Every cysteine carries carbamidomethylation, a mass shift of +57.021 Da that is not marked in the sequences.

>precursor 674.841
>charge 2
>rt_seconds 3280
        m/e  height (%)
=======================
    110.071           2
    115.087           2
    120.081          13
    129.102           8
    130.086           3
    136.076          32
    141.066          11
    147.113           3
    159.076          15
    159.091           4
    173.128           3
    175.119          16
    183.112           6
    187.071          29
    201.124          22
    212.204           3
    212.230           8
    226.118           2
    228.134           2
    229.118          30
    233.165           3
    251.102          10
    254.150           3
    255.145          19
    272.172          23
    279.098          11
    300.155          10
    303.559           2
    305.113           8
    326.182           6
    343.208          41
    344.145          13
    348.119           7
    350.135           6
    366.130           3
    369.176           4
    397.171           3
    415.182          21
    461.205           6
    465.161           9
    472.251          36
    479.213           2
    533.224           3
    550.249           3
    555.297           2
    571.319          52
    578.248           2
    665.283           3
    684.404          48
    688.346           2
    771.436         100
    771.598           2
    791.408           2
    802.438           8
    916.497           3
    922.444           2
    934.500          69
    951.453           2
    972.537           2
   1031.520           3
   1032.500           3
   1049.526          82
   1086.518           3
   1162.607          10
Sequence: ADIDYSLVEAPR - 99%
Modifications: none
Monoisotopic mass: 1347.6670 Da
Bonds covered: 10 of 11
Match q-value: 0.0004
Protein: Lipopolysaccharide-binding protein (LBP, P18428)
Position in protein: 226-237
Taxon: Homo sapiens
Cleavage: one end was not made by the enzyme
Annotation:
ion	m/z
imm(Y)	136.076
a2	159.076
internal SL-CO	173.128
y1	175.119
internal SL-H2O	183.112
b2	187.071
internal SL	201.124
internal DI	229.118
internal YS	251.102
y2-NH3	255.145
y2	272.172
internal DY	279.098
b3	300.155
y3-NH3	326.182
y3	343.208
internal DID	344.145
internal DYS-H2O	348.119
internal DYS	366.130
b4-H2O	397.171
b4	415.182
y4	472.251
internal IDYS	479.213
a5	550.249
y5	571.319
b5	578.248
b6	665.283
y6	684.404
y7	771.436
y8-H2O	916.497
y8	934.500
y9-H2O	1031.520
y9-NH3	1032.500
y9	1049.526
y10	1162.607

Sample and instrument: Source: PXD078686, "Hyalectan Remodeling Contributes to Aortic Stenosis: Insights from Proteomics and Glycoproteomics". This sample is of Homo sapiens origin. Sample conditions: material: aortic valve leaflet; extract: 4 M guanidine hydrochloride extract (core matrisome), deglycosylated. The digestion used trypsin. Run on Q Exactive HF, fragmented with HCD.